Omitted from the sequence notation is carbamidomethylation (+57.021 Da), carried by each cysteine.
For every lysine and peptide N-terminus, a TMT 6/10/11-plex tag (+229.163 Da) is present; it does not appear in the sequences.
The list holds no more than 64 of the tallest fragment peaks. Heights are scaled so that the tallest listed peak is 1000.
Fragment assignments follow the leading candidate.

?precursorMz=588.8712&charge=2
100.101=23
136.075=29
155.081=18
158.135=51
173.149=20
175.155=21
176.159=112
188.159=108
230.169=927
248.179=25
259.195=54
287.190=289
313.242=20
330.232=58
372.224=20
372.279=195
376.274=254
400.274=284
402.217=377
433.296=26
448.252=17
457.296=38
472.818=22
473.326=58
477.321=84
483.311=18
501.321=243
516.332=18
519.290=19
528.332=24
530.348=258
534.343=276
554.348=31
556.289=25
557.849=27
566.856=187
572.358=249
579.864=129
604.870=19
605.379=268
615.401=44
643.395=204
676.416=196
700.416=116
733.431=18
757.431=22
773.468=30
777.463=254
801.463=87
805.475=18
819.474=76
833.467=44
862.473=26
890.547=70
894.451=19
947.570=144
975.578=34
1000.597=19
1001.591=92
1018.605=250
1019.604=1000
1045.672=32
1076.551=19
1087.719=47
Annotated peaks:
cleaved tag	230.169
a1	259.195
b1	287.190
a2	372.279
y1	376.274
b2	400.274
a3	473.326
y2	477.321
b3-H2O	483.311
b3	501.321
y3-H2O	516.332
y3	534.343
b4-H2O	554.348
b4	572.358
parent-H2O 2+	579.864
y4	605.379
a5	615.401
b5	643.395
y5	676.416
b6	700.416
a7	773.468
y6	777.463
b7	801.463
y7	890.547
Assignment: GLTAAGTK [99%]
Chemical formula: C46[13C]8H95N11[15N]2O15; Monoisotopic mass: 1175.7280 Da; Bonds covered: 7 of 7; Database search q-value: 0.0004; Measured neutral mass: 1175.728 Da; Residues the ladder does not order: none

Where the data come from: The material is from Nematostella vectensis. Sample details: material: decellularized mesoglea (extracellular matrix). Digest: trypsin. The mass spectrometer used for acquisition was Q Exactive.